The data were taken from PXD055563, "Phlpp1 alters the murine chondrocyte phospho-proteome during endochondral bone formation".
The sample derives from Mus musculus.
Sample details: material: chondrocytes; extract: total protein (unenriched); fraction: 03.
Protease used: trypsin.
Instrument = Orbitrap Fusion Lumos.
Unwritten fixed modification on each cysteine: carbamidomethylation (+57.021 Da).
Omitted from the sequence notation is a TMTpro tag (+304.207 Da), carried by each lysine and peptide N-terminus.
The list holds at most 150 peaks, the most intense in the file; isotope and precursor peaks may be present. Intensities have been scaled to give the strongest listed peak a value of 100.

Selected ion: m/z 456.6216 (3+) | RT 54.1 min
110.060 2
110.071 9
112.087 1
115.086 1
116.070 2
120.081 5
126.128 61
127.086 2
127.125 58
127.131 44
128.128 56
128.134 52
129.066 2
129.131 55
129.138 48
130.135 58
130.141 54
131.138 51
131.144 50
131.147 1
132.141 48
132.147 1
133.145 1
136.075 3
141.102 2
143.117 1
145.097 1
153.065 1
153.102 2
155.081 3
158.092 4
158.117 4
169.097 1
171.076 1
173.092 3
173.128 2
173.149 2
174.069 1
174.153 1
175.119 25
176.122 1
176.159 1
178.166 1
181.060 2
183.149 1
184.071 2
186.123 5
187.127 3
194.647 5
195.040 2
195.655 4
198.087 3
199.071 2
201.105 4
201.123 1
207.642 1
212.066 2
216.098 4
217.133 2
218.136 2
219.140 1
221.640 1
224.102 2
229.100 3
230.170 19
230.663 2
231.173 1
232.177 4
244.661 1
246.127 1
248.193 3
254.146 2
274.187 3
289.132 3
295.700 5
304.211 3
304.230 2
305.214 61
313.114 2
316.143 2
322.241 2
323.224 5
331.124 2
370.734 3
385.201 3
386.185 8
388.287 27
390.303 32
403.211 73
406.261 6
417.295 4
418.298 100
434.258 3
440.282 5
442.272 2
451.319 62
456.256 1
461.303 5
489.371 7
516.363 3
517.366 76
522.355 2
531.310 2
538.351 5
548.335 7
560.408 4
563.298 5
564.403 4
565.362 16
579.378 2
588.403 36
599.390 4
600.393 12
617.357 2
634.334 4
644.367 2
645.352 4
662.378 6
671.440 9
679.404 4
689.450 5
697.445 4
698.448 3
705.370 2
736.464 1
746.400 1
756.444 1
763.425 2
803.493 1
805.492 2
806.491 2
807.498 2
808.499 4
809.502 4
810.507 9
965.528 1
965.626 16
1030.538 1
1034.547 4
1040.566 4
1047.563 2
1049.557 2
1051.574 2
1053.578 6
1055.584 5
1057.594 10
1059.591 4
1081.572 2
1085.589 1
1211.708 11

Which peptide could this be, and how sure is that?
{"IVATNNK": "high"}

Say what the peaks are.
451.319 -> y1 +K, 565.362 -> y2 +N, 679.404 -> y3 +N, 418.298 -> b1 +I, 517.366 -> b2 +V, 588.403 -> b3 +A, 689.450 -> b4 +T, 803.493 -> b5 +N, 548.335 -> y2-NH3, 662.378 -> y3-NH3, 763.425 -> y4-NH3, 671.440 -> b4-H2O, 390.303 -> a1, 489.371 -> a2, 560.408 -> a3, 145.097 -> AT-CO internal, 155.081 -> AT-H2O internal, 173.092 -> AT internal, 198.087 -> TN-H2O internal, 216.098 -> TN internal, 305.214 -> whole tag, 126.128 -> tag reporter, 127.125 -> tag reporter, 127.131 -> tag reporter, 128.128 -> tag reporter, 128.134 -> tag reporter, 129.131 -> tag reporter, 129.138 -> tag reporter, 130.135 -> tag reporter, 130.141 -> tag reporter, 131.138 -> tag reporter, 131.144 -> tag reporter, 131.147 -> tag reporter, 132.141 -> tag reporter, 132.147 -> tag reporter, 133.145 -> tag reporter

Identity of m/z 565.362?
The annotation at m/z 565.362 is y2, which stands for the last 2 residues (NK), charge 1+.

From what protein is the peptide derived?
Thioredoxin reductase 1, cytoplasmic (Txnrd1, Q9JMH6), residues 254 to 260.

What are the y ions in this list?
y1, y2 and y3.

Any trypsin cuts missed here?
Zero.